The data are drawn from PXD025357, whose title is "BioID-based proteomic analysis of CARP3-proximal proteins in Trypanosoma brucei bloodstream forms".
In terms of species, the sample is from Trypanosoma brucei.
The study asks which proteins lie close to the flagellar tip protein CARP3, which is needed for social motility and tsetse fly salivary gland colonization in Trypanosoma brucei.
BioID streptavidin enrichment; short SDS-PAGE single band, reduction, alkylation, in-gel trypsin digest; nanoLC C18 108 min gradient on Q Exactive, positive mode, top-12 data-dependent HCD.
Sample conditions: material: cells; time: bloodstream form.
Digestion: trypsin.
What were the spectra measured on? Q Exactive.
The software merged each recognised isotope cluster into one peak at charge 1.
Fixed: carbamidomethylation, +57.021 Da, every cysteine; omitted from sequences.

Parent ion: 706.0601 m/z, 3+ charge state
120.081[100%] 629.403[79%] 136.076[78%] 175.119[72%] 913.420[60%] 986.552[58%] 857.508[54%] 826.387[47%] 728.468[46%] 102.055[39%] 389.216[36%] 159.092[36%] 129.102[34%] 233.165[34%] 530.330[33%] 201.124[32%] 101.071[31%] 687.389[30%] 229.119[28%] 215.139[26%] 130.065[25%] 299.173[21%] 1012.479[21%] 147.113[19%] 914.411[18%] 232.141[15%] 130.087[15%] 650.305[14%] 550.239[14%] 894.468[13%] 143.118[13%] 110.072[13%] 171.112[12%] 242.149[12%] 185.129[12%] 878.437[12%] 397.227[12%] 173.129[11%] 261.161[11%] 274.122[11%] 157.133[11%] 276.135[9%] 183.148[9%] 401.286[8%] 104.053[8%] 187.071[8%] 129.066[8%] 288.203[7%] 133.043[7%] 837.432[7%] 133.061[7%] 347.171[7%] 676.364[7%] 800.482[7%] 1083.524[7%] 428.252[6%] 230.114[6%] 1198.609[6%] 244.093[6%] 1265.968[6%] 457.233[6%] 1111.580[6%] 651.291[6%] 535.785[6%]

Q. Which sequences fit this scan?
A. IFQLNALTTQEEVVEILR
Conf.: secure, 99%

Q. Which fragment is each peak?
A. [(101.071, "imm(Q)"), (102.055, "imm(E)"), (120.081, "imm(F)"), (157.133, "int(AL-CO)"), (175.119, "y1"), (185.129, "int(AL)"), (201.124, "int(EV-CO)"), (215.139, "int(LT)"), (229.119, "int(EV)"), (230.114, "int(TQ)"), (233.165, "a2"), (242.149, "int(QL)"), (261.161, "b2"), (276.135, "int(FQ)"), (288.203, "y2"), (299.173, "int(LNA)"), (389.216, "b3"), (401.286, "y3"), (457.233, "int(EEVV)"), (530.330, "y4"), (629.403, "y5"), (687.389, "b6"), (728.468, "y6"), (857.508, "y7"), (986.552, "y8")]

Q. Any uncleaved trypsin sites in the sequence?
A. No, none.